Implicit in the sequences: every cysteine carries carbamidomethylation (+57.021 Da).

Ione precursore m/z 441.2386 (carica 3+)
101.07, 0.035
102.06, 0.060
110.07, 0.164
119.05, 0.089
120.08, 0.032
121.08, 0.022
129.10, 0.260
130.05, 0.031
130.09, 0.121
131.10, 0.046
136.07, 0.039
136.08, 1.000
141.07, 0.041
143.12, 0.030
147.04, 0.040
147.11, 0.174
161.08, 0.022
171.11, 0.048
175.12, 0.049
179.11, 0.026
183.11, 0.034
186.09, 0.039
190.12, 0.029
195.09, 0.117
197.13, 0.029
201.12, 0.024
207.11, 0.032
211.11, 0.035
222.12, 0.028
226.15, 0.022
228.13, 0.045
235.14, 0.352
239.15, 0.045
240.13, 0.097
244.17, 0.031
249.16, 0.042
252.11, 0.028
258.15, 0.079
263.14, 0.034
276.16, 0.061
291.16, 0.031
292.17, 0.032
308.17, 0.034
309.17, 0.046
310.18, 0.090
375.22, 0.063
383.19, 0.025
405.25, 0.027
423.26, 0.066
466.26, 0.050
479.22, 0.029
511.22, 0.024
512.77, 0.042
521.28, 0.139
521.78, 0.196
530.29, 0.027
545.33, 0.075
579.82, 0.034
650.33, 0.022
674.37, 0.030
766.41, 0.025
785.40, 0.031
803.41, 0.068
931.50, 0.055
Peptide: YVQKEEGIVEK (prob. 0.99)
Modified residues: none; Chemical formula: C59H96N14O20; Monoisotopic mass: 1320.6925 Da; Mass error: +1.1 ppm; Share of listed intensity explained: 64%; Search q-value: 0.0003; Protein match: Aminopeptidase (LOC112296078, A9TQY2); Protein positions: 902-912; Organism: Physcomitrium patens; Order not shown by the fragments: G7-I8
Ions assigned: imm(Q) at 101.07; imm(E) at 102.06; y1-H2O at 129.10; y1-NH3 at 130.09; imm(Y) at 136.08; internal-GI-CO at 143.12; y1 at 147.11; internal-GI at 171.11; internal-VQ at 228.13; a2 at 235.14; y2-H2O at 258.15; b2 at 263.14; y2 at 276.16; y3 at 375.22; y8++ at 466.26; y9-H2O++ at 521.28; y9-NH3++ at 521.78; y9++ at 530.29; y5 at 545.33; y10++ at 579.82; y6 at 674.37; y7-H2O at 785.40; y7 at 803.41; y8 at 931.50

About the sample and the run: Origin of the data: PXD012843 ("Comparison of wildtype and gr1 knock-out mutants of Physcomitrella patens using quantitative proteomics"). Source organism: Physcomitrium patens. The study asks how loss of the plastid/mitochondrial glutathione reductase GR1 affects the moss proteome and redox balance. Wild-type background (redox sensor line) and gr1 knockout protonema were metabolically labelled with 15N and mixed, under low light or after 1 h of high light, with one label swap per light condition. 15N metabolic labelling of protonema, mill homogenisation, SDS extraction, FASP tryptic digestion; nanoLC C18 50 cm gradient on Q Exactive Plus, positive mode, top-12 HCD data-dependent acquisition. Sample details: material: protonema; treatment: high light; time: 1 h; mixed genotypes: wild type background (plastid roGFP2 sensor line) and gr1 knockout. For digestion, trypsin was used. The peptide ions were fragmented by HCD.